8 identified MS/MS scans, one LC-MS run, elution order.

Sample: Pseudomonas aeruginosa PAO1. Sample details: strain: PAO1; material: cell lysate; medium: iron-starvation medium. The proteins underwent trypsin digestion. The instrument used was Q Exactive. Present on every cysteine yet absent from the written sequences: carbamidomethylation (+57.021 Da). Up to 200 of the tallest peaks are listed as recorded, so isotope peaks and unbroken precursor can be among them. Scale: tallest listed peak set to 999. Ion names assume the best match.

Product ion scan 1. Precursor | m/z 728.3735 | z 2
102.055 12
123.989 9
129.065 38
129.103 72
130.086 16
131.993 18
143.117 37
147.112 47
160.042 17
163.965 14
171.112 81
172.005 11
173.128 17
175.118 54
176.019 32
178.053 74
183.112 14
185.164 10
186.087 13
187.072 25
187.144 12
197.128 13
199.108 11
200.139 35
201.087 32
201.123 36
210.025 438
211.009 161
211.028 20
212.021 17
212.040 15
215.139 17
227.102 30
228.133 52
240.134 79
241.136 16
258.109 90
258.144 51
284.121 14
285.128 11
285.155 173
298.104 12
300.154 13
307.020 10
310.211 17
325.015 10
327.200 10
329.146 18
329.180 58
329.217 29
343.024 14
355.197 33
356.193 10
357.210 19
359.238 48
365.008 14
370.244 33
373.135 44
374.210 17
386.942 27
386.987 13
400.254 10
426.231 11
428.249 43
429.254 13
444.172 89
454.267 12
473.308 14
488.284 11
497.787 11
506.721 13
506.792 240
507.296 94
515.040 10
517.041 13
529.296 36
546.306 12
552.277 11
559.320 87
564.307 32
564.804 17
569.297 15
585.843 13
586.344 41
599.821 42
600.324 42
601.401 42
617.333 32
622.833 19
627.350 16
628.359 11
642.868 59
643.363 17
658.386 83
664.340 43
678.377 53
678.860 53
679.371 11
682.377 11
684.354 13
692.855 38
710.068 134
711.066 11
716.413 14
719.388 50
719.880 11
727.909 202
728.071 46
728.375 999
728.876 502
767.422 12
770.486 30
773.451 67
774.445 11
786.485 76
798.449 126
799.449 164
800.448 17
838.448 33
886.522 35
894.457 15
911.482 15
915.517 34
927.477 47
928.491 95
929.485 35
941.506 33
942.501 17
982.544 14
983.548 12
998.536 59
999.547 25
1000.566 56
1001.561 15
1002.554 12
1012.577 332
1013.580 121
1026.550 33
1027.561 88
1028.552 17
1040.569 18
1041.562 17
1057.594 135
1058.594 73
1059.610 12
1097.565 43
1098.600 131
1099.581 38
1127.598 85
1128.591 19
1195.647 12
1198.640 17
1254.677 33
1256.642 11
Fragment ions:
175.118	y1
359.238	y3
488.284	y4
559.320	y5
658.386	y6
786.485	y7
915.517	y8
1012.577	y9
506.792	y9^2+
1127.598	y10
564.307	y10^2+
1198.640	y11
599.821	y11^2+
664.340	y12^2+
692.855	y13^2+
129.065	b2
258.109	b3
329.146	b4
444.172	b5
497.787	y9-18^2+
684.354	y13-17^2+
728.375	p^2+
284.121	internal ADP
300.154	internal VAE
355.197	internal PEK
357.210	internal EKV
373.135	internal GEAD
428.249	internal EKVA
454.267	internal PEKV
102.055	Imm-E
429.254	internal EKVA iso1
507.296	y9^2+ iso1
600.324	y11^2+ iso1
728.876	p^2+ iso1
1013.580	y9 iso1
1128.591	y10 iso1
Rank 1: AGEADPEKVAEALR
ID confidence: 99%
Monoisotopic mass: 1454.7365 Da; Precursor error: -2.8 ppm; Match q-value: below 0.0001; From protein: Leucine-, isoleucine-, valine-, threonine-, and alanine-binding protein (braC, P21175)

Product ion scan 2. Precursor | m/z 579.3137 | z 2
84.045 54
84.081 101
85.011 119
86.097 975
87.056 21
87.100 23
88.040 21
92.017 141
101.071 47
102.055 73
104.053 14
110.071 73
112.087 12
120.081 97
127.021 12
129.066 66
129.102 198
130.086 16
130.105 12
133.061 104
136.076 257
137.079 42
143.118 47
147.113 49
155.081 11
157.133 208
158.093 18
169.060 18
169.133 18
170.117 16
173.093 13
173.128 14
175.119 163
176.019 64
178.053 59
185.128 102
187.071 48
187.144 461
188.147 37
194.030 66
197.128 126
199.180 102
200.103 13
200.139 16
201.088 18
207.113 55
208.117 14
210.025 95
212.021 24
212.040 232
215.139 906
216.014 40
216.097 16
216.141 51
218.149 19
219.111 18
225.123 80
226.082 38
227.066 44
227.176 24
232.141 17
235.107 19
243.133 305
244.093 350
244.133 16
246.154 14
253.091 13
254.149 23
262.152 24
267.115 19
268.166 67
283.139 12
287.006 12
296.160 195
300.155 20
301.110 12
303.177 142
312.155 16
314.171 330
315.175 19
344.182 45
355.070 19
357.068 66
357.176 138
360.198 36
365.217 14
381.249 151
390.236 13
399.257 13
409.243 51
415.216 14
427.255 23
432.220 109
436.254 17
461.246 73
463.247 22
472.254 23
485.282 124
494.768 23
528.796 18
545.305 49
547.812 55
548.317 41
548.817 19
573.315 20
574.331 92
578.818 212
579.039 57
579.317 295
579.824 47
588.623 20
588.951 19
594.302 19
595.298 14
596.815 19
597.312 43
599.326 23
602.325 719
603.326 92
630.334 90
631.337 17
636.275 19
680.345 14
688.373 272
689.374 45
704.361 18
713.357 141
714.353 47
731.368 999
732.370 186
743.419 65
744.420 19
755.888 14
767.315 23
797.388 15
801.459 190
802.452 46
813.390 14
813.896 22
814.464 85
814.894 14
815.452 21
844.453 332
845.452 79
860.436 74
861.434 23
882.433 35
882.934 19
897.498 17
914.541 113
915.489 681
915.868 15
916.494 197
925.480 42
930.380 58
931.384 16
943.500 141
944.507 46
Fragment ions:
175.119	y1
246.154	y2
303.177	y3
432.220	y4
545.305	y5
602.325	y6
731.368	y7
844.453	y8
915.489	y9
243.133	b2
314.171	b3
427.255	b4
158.093	y1-17
713.357	y7-18
225.123	b2-18
296.160	b3-18
409.243	b4-18
102.055	a1
215.139	a2
399.257	a4
101.071	internal GA-28
129.066	internal GA
157.133	internal IA-28
169.060	internal EG-18
185.128	internal IA
187.071	internal EG
300.155	internal IEG
357.176	internal GLEG
84.045	Imm-E-18
86.097	Imm-L/I
112.087	Imm-R-17
87.100	Imm-L/I iso1
216.141	a2 iso1
315.175	b3 iso1
603.326	y6 iso1
732.370	y7 iso1
845.452	y8 iso1
916.494	y9 iso1
Rank 1: EIAIEGLEGAR
ID confidence: 99%
Monoisotopic mass: 1156.6088 Da; Precursor error: +3.5 ppm; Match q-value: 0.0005; From protein: Putative glucose-6-phosphate 1-epimerase (PA5422, Q9HTE2)

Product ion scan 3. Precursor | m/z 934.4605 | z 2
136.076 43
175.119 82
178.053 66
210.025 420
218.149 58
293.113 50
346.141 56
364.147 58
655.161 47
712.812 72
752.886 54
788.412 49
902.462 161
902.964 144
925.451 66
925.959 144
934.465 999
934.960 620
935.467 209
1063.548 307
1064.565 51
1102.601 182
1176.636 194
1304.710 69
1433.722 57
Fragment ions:
175.119	y1
1063.548	y9
1176.636	y10
1304.710	y11
1433.722	y12
752.886	y13^2+
788.412	y14^2+
293.113	b2
364.147	b3
346.141	b3-18
925.451	p-18^2+
925.959	p-17^2+
934.465	p^2+
136.076	Imm-Y
934.960	p^2+ iso1
935.467	p^2+ iso2
Rank 1: EYAAEQIEGQKADFIR
ID confidence: 90%
Monoisotopic mass: 1866.9112 Da; Precursor error: -2.5 ppm; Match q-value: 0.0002; From protein: Isoleucine--tRNA ligase (ileS, Q9HVM4)

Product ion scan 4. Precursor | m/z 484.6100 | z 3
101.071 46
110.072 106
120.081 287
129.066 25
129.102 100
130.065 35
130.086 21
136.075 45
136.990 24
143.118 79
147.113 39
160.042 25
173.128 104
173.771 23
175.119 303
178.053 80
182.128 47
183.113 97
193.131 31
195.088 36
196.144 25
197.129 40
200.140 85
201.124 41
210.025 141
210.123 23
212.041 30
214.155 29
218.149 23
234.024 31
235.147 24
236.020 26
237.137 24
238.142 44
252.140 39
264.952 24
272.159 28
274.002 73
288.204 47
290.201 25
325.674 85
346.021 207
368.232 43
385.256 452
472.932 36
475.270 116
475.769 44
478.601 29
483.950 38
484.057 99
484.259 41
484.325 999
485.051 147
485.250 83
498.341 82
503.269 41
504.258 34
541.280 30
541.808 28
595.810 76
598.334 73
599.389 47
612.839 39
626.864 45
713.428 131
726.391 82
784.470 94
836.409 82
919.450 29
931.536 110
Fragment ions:
175.119	y1
288.204	y2
385.256	y3
193.131	y3^2+
498.341	y4
599.389	y5
713.428	y6
784.470	y7
931.536	y8
612.839	y11^2+
368.232	y3-17
210.123	b2-18
503.269	b5-18
504.258	b5-17
252.140	b5-18^2+
325.674	b6-18^2+
836.409	b8-17
101.071	a1
200.140	a2
478.601	p-18^3+
195.088	internal GH
110.072	Imm-H
120.081	Imm-F
Rank 1: QVVGHFANTLPLR
ID confidence: 99%
Monoisotopic mass: 1450.8045 Da; Precursor error: +2.5 ppm; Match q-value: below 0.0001; From protein: Probable non-ribosomal peptide synthetase (PA3327, Q9HYR8)

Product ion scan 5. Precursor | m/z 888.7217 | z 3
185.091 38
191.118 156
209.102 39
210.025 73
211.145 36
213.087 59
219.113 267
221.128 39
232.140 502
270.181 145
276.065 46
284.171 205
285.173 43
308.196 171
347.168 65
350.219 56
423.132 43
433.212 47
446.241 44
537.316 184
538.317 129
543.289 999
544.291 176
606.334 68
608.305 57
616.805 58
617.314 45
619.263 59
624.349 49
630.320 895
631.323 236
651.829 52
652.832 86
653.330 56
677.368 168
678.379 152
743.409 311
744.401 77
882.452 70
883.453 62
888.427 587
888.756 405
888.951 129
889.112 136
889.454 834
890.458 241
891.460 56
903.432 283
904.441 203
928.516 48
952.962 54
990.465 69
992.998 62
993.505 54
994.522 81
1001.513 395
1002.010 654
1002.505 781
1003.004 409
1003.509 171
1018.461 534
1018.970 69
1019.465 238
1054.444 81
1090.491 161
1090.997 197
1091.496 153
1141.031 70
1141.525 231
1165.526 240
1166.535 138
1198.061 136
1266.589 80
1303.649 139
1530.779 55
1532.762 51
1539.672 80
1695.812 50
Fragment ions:
232.140	y2
347.168	y3
446.241	y4
543.289	y5
630.320	y6
743.409	y7
903.432	y8
1018.461	y9
1165.526	y10
1266.589	y11
1539.672	y14
219.113	b2
1054.444	b10
191.118	a2
185.091	internal SP
276.065	internal DC
423.132	internal FDC
544.291	y5 iso1
631.323	y6 iso1
904.441	y8 iso1
1019.465	y9 iso1
1166.535	y10 iso1
Rank 1: AFVNGEYSDAASGETFDCLSPVDGR
ID confidence: 99%
Monoisotopic mass: 2663.1446 Da; Precursor error: -0.5 ppm; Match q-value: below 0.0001; From protein: Aldehyde dehydrogenase (DY940_27655, A0ABD7JW10)
Another precursor seems to contribute: VIHAGQAPDPSTGAIMPPIYANSTYIQESPGVHK, 4+, precursor 887.45. Ions: y2 284.171, b3 350.219, y5 537.316, b6 606.334, y6 624.349, b7 677.368, b9 889.454

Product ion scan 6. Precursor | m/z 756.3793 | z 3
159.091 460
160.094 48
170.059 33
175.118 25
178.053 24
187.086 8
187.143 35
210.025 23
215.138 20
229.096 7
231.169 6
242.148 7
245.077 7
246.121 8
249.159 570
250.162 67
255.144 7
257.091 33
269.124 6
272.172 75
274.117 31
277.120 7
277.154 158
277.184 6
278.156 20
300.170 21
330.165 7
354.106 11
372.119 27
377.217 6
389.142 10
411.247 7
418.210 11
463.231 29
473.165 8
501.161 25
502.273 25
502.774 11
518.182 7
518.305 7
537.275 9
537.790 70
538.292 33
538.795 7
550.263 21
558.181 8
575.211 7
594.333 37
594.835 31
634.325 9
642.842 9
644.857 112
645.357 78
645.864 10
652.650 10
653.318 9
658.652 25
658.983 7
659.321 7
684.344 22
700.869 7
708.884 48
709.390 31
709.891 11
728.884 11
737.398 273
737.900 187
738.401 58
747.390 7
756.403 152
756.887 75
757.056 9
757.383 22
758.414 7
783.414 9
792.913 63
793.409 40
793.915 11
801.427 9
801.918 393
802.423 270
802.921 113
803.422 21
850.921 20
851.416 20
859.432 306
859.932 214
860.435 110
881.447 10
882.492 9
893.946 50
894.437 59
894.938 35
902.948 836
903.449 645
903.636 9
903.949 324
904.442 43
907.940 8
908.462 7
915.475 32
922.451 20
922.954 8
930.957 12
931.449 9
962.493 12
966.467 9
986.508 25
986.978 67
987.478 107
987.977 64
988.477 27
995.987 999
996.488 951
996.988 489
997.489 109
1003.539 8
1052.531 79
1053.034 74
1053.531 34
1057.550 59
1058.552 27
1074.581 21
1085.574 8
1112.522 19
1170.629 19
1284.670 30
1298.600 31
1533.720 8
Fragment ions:
175.118	y1
272.172	y2
1003.539	y8
502.273	y8^2+
1074.581	y9
537.790	y9^2+
594.333	y10^2+
644.857	y11^2+
708.884	y12^2+
737.398	y13^2+
801.918	y14^2+
859.432	y15^2+
902.948	y16^2+
995.987	y17^2+
1052.531	y18^2+
277.154	b2
463.231	b3
550.263	b4
255.144	y2-17
411.247	y3-17
801.427	y6-17
915.475	y7-17
986.508	y8-17
1057.550	y9-17
1170.629	y10-17
728.884	y13-17^2+
792.913	y14-18^2+
850.921	y15-17^2+
893.946	y16-18^2+
894.437	y16-17^2+
986.978	y17-18^2+
987.478	y17-17^2+
249.159	a2
187.143	internal TI-28
215.138	internal TI
245.077	internal DE
246.121	internal WS-28
274.117	internal WS
300.170	internal LW
389.142	internal WSD
518.182	internal WSDE
159.091	Imm-W
160.094	Imm-W iso1
250.162	a2 iso1
278.156	b2 iso1
502.774	y8^2+ iso1
538.292	y9^2+ iso1
538.795	y9^2+ iso2
594.835	y10^2+ iso1
645.357	y11^2+ iso1
645.864	y11^2+ iso2
709.390	y12^2+ iso1
709.891	y12^2+ iso2
737.900	y13^2+ iso1
738.401	y13^2+ iso2
793.409	y14-18^2+ iso1
793.915	y14-18^2+ iso2
802.423	y14^2+ iso1
802.921	y14^2+ iso2
803.422	y14^2+ iso3
851.416	y15-17^2+ iso1
859.932	y15^2+ iso1
860.435	y15^2+ iso2
894.938	y16-17^2+ iso1
903.449	y16^2+ iso1
903.949	y16^2+ iso2
904.442	y16^2+ iso3
987.977	y17-17^2+ iso1
988.477	y17-17^2+ iso2
996.488	y17^2+ iso1
996.988	y17^2+ iso2
997.489	y17^2+ iso3
1053.034	y18^2+ iso1
1053.531	y18^2+ iso2
1058.552	y9-17 iso1
Rank 1: YLWSDEGQTIAANNYLRPR
ID confidence: 99%
Monoisotopic mass: 2266.1131 Da; Precursor error: +1.3 ppm; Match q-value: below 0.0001; From protein: Thiosulfate-binding protein (cysP, Q9I3L9)

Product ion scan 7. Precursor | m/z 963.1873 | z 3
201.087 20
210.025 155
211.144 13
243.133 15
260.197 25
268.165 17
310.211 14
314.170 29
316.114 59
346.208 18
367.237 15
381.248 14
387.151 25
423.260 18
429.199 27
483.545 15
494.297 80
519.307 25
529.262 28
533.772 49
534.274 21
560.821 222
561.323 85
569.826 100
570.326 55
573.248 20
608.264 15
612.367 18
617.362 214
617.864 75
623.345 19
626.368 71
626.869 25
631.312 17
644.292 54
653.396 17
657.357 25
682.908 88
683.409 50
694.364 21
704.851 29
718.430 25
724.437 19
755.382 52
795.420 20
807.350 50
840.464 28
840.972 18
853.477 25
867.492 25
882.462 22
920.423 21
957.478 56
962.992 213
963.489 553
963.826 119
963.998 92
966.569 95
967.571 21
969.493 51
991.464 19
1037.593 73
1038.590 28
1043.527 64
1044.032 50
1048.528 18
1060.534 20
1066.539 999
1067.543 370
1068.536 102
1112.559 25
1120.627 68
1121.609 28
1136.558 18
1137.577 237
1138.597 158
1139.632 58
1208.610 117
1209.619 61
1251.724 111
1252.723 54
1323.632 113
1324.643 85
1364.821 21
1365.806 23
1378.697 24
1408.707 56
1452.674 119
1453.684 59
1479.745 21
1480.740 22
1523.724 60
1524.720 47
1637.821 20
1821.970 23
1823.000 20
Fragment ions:
260.197	y2
423.260	y3
494.297	y4
623.345	y5
694.364	y6
795.420	y7
882.462	y8
969.493	y9
1066.539	y10
533.772	y10^2+
1137.577	y11
1208.610	y12
1323.632	y13
1452.674	y14
1523.724	y15
314.170	b3
529.262	b5
657.357	b6
867.492	b8
966.569	b9
1037.593	b10
519.307	b10^2+
569.826	b11^2+
1251.724	b12
626.368	b12^2+
1364.821	b13
682.908	b13^2+
718.430	b14^2+
840.464	b16^2+
1821.970	b18
1048.528	y10-18
1378.697	y27-18^2+
1120.627	b11-18
1121.609	b11-17
560.821	b11-18^2+
617.362	b12-18^2+
201.087	internal AE
211.144	internal PL
310.211	internal PLV
316.114	internal AED
381.248	internal PLVA
387.151	internal AEDA
429.199	internal LAED
573.248	internal PSSTAE
534.274	y10^2+ iso1
561.323	b11-18^2+ iso1
570.326	b11^2+ iso1
617.864	b12-18^2+ iso1
626.869	b12^2+ iso1
683.409	b13^2+ iso1
840.972	b16^2+ iso1
967.571	b9 iso1
1038.590	b10 iso1
1067.543	y10 iso1
1209.619	y12 iso1
1252.723	b12 iso1
1324.643	y13 iso1
1453.684	y14 iso1
1524.720	y15 iso1
Rank 1: LAESQKPLVATLLAEDAAPSSTAEAYLK
ID confidence: 90%
Monoisotopic mass: 2886.5226 Da; Precursor error: +6.0 ppm; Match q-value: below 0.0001; From protein: 2,3,4,5-tetrahydropyridine-2,6-dicarboxylate N-succinyltransferase (dapD, G3XD76)

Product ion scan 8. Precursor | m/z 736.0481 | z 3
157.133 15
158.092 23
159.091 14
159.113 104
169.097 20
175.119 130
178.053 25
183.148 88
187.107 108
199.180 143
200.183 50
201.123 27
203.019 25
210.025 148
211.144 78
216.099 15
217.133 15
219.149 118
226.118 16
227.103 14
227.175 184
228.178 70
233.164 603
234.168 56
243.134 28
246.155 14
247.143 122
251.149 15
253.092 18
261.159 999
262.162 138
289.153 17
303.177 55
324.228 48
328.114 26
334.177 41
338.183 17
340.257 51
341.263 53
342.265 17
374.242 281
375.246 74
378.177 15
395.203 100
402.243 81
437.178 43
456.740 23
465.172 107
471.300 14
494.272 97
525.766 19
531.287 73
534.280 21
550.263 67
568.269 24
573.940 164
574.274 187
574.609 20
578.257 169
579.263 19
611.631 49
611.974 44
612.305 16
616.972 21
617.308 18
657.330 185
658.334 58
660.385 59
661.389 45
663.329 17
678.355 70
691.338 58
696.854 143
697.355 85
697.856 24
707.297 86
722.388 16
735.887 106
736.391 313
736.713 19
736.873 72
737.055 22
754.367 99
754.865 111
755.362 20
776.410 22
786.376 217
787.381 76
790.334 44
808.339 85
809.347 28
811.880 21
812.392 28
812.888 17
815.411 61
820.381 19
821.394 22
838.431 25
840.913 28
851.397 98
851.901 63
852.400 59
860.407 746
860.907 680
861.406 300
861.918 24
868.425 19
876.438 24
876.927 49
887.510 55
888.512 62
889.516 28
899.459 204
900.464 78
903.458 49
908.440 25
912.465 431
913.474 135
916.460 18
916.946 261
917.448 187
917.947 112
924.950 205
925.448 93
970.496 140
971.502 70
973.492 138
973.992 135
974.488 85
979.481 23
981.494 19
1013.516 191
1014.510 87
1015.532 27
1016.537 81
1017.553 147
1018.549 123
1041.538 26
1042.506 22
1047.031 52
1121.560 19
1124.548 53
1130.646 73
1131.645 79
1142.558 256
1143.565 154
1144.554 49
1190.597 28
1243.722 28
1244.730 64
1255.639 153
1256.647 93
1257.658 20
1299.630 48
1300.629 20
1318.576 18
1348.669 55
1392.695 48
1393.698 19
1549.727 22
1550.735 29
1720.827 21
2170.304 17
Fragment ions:
175.119	y1
303.177	y2
402.243	y3
531.287	y4
678.355	y5
815.411	y6
912.465	y7
456.740	y7^2+
1013.516	y8
1142.558	y9
1255.639	y10
1392.695	y11
696.854	y11^2+
754.367	y12^2+
811.880	y13^2+
860.407	y14^2+
916.946	y15^2+
611.631	y15^3+
973.492	y16^2+
1047.031	y17^2+
261.159	b2
374.242	b3
838.431	b14^2+
158.092	y1-17
1124.548	y9-18
851.397	y14-18^2+
908.440	y15-17^2+
233.164	a2
183.148	internal LP-28
199.180	internal IL-28
211.144	internal LP
227.175	internal IL
243.134	internal LE
251.149	internal HL
253.092	internal DH
324.228	internal ILP
328.114	internal PDD
465.172	internal PDDH
578.257	internal PDDHL
707.297	internal PDDHLE
200.183	internal IL-28 iso1
228.178	internal IL iso1
234.168	a2 iso1
262.162	b2 iso1
375.246	b3 iso1
579.263	internal PDDHL iso1
697.355	y11^2+ iso1
697.856	y11^2+ iso2
754.865	y12^2+ iso1
755.362	y12^2+ iso2
851.901	y14-18^2+ iso1
852.400	y14-18^2+ iso2
860.907	y14^2+ iso1
861.406	y14^2+ iso2
913.474	y7 iso1
917.448	y15^2+ iso1
917.947	y15^2+ iso2
973.992	y16^2+ iso1
974.488	y16^2+ iso2
1014.510	y8 iso1
1143.565	y9 iso1
1256.647	y10 iso1
1257.658	y10 iso2
1393.698	y11 iso1
Rank 1: IFILPDDHLETPHFEVQR
ID confidence: 99%
Monoisotopic mass: 2205.1219 Da; Precursor error: +0.3 ppm; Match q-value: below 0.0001; From protein: Ribonuclease E (rne, Q9HZM8)